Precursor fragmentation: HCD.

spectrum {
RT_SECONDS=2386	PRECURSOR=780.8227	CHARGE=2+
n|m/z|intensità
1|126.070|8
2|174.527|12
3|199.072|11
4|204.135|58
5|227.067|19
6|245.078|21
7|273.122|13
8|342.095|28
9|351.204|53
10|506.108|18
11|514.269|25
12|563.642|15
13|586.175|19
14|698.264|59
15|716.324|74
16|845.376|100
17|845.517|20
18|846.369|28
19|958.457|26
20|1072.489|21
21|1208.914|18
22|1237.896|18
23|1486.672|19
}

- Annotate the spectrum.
  * 204.135 = y2
* 227.067 = b2-H2O
* 245.078 = b2
* 342.095 = b3-H2O
* 351.204 = y3
* 514.269 = y4
* 698.264 = b6-H2O
* 716.324 = y6
* 845.376 = y7
* 958.457 = y8
* 1072.489 = y9

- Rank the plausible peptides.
  #1 EDDENLESDYFGK 99%

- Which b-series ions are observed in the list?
  b2.

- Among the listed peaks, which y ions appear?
  y2, y3, y4, y6, y7, y8 and y9.

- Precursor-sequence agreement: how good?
  The deviation from the calculated m/z of 780.8205 is +2.9 ppm.

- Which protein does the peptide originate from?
  Interleukin-18 (IL18, Q14116), residues 28 to 40.